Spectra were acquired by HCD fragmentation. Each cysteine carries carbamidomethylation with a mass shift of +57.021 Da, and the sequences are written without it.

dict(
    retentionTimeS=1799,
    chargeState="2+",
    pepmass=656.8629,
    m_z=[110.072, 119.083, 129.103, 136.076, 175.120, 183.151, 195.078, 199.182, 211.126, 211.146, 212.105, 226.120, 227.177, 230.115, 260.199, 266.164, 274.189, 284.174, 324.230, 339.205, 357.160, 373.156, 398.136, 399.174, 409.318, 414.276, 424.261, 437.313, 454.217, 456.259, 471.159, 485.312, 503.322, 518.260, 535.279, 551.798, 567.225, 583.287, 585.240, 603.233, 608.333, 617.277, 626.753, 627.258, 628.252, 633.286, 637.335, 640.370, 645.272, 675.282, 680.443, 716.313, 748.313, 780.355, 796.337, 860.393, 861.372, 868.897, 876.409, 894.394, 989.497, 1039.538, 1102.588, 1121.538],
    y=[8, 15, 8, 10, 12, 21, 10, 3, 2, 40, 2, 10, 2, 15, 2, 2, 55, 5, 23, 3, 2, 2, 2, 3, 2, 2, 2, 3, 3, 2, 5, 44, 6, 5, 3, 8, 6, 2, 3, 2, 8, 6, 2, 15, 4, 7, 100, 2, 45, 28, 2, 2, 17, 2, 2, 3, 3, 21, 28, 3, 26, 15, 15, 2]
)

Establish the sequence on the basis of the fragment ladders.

Precursor: m/z 656.8629; charge: 2+; neutral mass: 1311.711 Da.

Reading from the C-terminal end, the y series starts at water plus a proton (19.018):
y1 175.120: +156.102 = R
y2 274.189: +99.069 = V
y4 518.260: +244.071 = tentatively D + E, or M(+15.99) + P, order unknown
y5 633.286: +115.026 = D
y6 748.313: +115.027 = D
y7 876.409: +128.096 = K
y8 989.497: +113.088 = L/I
y9 1102.588: +113.091 = L/I
The whole peptide (MH+) lies 210.13 above the last y ion, matching tentatively L/I + P, order unknown

b ladder (N-terminus first), start = proton (1.007):
b2 211.146: +210.139 = tentatively L/I + P, order unknown
b3 324.230: +113.084 = L/I
b4 437.313: +113.083 = L/I
b6 680.443: +243.130 = tentatively D + K, or R + S, order unknown
b 1039.538: +359.095 = a gap, not read here
Subtract the last b ion from the whole peptide (MH+, less water): 255.17 = tentatively R + V, order unknown

So far the sequence reads <gap 210.139>LLKDD<gap 244.071>VR, with masses in place of the unread parts. L = Leu or Ile.

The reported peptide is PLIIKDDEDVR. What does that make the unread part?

210.139 Da is PL, whose residues add up to 210.137.
244.071 Da is ED, whose residues add up to 244.070.
Whole peptide: calculated 1311.703 Da, measured 1311.711.

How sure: 99%
Ion assignments:
274.189 y2
211.146 b2
876.409 y7
989.497 y8
324.230 b3
183.151 a2
748.313 y6
1039.538 b9
1102.588 y9
175.120 y1
551.798 y9²⁺
608.333 y10²⁺
633.286 y5
518.260 y4
437.313 b4
409.318 a4
680.443 b6